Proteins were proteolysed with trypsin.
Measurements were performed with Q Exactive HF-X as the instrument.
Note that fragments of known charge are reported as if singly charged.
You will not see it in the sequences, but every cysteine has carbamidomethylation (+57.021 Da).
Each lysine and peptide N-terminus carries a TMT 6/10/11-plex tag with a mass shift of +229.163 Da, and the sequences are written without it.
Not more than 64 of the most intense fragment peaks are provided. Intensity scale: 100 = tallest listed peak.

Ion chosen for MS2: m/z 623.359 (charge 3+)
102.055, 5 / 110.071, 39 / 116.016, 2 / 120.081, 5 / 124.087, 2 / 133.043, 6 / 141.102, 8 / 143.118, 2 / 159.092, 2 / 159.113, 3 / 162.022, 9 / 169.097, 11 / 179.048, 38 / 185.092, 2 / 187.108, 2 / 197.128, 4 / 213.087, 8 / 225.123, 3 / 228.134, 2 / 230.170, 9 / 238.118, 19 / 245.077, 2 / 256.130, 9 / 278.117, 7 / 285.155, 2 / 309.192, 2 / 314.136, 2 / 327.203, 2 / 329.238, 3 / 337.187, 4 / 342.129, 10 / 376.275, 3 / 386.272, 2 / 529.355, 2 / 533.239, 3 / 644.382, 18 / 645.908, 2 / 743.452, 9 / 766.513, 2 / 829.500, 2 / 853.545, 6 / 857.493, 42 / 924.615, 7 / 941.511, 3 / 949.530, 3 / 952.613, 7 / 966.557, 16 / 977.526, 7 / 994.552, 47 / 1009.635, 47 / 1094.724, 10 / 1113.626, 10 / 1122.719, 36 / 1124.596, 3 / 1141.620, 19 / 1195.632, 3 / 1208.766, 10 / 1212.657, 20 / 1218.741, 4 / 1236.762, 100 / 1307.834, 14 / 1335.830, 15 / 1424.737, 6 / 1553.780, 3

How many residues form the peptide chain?
16 residues in total.

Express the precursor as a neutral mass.
1867.055 Da, where the mass equals 3 times (m/z − 1.00728).

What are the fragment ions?
133.043 C(cam) immonium | 179.048 y1 | 230.170 tag ion | 238.118 int. PAS-H2O | 256.130 int. PAS | 278.117 y2 | 285.155 int. GLN | 327.203 int. LNV | 386.272 b1 | 533.239 y5 | 743.452 b13-H2O^2 | 766.513 b5 | 853.545 b6 | 924.615 a7 | 952.613 b7 | 1009.635 b8 | 1094.724 a9 | 1122.719 b9 | 1208.766 a10 | 1218.741 b10-H2O | 1236.762 b10 | 1307.834 a11 | 1335.830 b11

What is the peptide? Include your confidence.
- RPLVASVGLNVPASVC, near certain